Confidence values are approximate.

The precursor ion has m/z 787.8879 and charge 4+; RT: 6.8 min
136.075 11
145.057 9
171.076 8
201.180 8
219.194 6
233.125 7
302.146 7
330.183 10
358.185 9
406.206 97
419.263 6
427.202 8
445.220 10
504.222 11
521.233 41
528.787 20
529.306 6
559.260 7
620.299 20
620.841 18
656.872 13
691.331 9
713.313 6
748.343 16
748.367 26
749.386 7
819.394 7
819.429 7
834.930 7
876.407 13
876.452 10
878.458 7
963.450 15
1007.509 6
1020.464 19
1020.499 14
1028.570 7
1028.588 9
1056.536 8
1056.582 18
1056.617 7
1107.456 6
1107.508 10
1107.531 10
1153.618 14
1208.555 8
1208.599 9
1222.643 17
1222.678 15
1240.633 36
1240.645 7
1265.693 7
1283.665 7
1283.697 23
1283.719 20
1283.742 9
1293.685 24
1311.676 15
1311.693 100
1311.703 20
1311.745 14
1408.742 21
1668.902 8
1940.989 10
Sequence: (+304.21)-NRPPSAEPSAPPYSGGATSGSGAGAVN(+0.98)SGSR
Assignment confidence: 99%
Competing matches: -
Calculated monoisotopic mass: 3147.5124 Da
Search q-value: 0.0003
Protein match: RNA helicase (Ahy_A04g021429, A0A445DKD8)
Protein positions: 46-76
Organism: Arachis hypogaea
Precursor neutral mass: 3147.522 Da
Stretches of unproven order: R2-E7, P12-Y13, G15-A17, S28-R31
Explained peaks: 406.206 [y4], 521.233 [y5], 620.299 [y6], 691.331 [y7], 748.367 [y8], 819.394 [y9], 876.407 [y10], 963.450 [y11], 1020.464 [y12], 1107.508 [y13], 1208.555 [y14], 419.263 [b1], 1056.582 [b7], 528.787 [b7^2], 1153.618 [b8], 1240.645 [b9], 620.841 [b9^2], 1311.693 [b10], 1408.742 [b11], 834.930 [b13^2], 878.458 [b14^2], 1940.989 [b17], 302.146 [y3-17], 1222.643 [b9-18], 1293.685 [b10-18], 1056.536 [b19-17^2], 1283.697 [a10], 136.075 [imm Y]

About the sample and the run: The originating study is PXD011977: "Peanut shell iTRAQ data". The biological material was derived from Arachis hypogaea. Digested with trypsin. Instrument used: TripleTOF 5600.